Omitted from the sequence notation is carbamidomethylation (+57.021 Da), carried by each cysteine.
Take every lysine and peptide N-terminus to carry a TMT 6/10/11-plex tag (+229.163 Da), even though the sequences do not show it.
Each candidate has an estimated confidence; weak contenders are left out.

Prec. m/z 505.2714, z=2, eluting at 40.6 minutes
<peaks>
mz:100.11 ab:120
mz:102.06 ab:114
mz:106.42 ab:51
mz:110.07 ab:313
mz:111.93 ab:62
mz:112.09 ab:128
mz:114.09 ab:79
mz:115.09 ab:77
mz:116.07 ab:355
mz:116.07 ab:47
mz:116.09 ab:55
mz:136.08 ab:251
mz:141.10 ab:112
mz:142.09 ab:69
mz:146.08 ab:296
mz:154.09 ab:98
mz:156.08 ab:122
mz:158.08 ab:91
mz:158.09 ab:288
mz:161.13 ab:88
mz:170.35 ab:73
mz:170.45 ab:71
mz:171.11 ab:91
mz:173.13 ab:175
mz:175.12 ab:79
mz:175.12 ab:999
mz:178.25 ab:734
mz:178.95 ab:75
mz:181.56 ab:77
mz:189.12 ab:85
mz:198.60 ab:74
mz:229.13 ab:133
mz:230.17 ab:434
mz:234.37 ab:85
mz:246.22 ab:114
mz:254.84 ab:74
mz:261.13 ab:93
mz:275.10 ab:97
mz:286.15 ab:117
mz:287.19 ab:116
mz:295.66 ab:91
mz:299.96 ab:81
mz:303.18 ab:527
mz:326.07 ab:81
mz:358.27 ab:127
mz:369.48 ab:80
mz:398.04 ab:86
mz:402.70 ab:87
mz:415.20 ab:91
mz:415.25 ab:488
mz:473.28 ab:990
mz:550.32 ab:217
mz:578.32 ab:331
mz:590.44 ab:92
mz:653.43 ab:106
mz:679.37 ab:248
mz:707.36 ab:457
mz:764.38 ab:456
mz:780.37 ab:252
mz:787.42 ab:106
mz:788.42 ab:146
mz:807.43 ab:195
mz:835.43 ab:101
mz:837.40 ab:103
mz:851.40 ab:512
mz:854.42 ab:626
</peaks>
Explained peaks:
y1+	175.12
y3+	303.18
b2+	415.25
b4+	707.36
b5+	764.38
whole tag	230.17
b3+	578.32
y1-NH3+	158.09
imm. Y	136.08
a4+	679.37
a3+	550.32
a6+	807.43
y2-NH3+	229.13
imm. R-NH3	112.09
y3-NH3+	286.15
b1+	287.19
imm. E	102.06
b6+	835.43
y4-NH3+	415.20
Leading candidate: GQYEGAR, 95%
Chemical formula: C40[13C]4H69N12[15N]O14 | Precursor mass error: +9.0 ppm | Bonds covered: 6 of 6 | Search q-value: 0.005 | Protein: Polar amino acid ABC transporter, inner membrane subunit (Dhaf_4549, B8FWQ2) | Location: 118-124 | Taxon: Desulfitobacterium hafniense | Measured neutral mass: 1008.528 Da | Residues the ladder does not order: none

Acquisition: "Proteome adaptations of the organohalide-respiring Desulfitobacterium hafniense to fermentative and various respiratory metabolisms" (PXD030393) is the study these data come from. The sample was sourced from Desulfitobacterium hafniense DCB-2. Protease used: trypsin. Instrument: Orbitrap Fusion Lumos (fragmentation by HCD).